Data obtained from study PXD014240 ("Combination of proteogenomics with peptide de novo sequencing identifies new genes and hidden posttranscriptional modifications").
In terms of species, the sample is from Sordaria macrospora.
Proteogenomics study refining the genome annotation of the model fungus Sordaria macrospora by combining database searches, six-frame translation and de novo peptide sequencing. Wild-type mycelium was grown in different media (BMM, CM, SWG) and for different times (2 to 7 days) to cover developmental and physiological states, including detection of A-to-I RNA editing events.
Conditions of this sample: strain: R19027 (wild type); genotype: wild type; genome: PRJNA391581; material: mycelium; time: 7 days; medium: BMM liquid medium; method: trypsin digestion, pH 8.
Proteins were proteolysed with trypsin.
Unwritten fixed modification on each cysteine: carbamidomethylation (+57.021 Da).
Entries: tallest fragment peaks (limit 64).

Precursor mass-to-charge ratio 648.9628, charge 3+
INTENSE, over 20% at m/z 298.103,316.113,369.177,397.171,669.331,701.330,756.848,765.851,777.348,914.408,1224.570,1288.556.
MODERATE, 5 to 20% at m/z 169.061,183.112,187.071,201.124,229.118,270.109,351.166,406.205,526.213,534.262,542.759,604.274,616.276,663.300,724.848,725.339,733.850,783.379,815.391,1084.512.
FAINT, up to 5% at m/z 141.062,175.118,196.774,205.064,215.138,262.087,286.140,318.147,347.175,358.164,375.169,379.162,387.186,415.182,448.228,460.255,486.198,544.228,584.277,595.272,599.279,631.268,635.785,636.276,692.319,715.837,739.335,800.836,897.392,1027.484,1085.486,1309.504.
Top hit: EGEVEIGM[Oxidation]GIHNEQGSSR, probability 99%
Mods: oxidation on M8
Chemical formula: C77H125N25O32S
Monoisotopic mass: 1943.8643 Da
Error: +1.2 ppm
Share of listed intensity explained: 83%
Backbone bonds with an ion: 14 of 17
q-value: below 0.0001
Taxon: Sordaria macrospora
Measured neutral mass: 1943.867 Da
Order not fixed by the main ion series: E1-G2, G15-S17
Peaks accounted for:
175.118 y1
406.205 y4
534.262 y5
663.300 y6
777.348 y7
914.408 y8
1027.484 y9
1084.512 y10
542.759 y10^2
616.276 y11^2
1288.556 y12
701.330 y13^2
765.851 y14^2
815.391 y15^2
187.071 b2
316.113 b3
415.182 b4
544.228 b5
584.277 y11-CH4SO^2
1224.570 y12-CH4SO
635.785 y12-H2O^2
636.276 y12-NH3^2
669.331 y13-CH4SO^2
692.319 y13-H2O^2
733.850 y14-CH4SO^2
756.848 y14-H2O^2
169.061 b2-H2O
298.103 b3-H2O
397.171 b4-H2O
526.213 b5-H2O
387.186 a4
201.124 internal EV-CO
205.064 internal GM[Oxidation]
229.118 internal EV
262.087 internal GM[Oxidation]G
286.140 internal GEV
318.147 internal IGM[Oxidation]
375.169 internal IGM[Oxidation]G